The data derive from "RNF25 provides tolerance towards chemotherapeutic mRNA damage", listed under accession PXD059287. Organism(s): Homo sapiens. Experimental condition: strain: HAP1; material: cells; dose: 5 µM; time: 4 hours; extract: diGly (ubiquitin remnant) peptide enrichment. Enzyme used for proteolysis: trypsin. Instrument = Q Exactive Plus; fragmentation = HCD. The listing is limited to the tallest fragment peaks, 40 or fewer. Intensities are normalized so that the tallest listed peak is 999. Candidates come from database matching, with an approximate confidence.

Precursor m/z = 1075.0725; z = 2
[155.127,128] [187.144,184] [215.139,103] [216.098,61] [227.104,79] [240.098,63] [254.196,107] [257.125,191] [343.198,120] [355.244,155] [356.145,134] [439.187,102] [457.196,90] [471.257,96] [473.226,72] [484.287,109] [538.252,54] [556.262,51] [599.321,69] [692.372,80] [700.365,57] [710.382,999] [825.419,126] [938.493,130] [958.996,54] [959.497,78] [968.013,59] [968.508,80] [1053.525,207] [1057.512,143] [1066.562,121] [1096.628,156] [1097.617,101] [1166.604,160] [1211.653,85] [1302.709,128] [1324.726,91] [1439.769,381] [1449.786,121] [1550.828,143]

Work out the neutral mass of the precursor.
It comes to 2148.130 Da, via (m/z − 1.00728) × 2.

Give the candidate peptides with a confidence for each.
TLQQQTFK[Label:13C(6)15N(2)]IDIDPEETVK[Label:13C(6)15N(2)] [0.99]

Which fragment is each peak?
155.127 y1, 187.144 a2, 215.139 b2, 227.104 internal PE, 254.196 y2, 257.125 internal QQ, 343.198 b3, 355.244 y3, 356.145 internal PEE, 457.196 internal PEET, 471.257 b4, 484.287 y4, 556.262 internal PEETV, 599.321 b5, 692.372 y6-H2O, 700.365 b6, 710.382 y6, 938.493 y8, 958.996 y16-H2O^2+, 959.497 y16-NH3^2+, 968.013 y16^2+, 968.508 y16^2+ isotope, 1053.525 y9, 1066.562 p-NH3^2+, 1096.628 b9, 1166.604 y10, 1211.653 b10, 1302.709 y11, 1324.726 b11, 1439.769 b12, 1449.786 y12, 1550.828 y13

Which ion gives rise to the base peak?
The ion y6 accounts for m/z 710.382: the last 6 residues (PEETVK), charge 1+.

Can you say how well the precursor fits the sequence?
+0.9 ppm, based on a calculated m/z of 1075.0715.

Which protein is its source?
UV excision repair protein RAD23 homolog B (RAD23B, P54727), residues 7 to 24.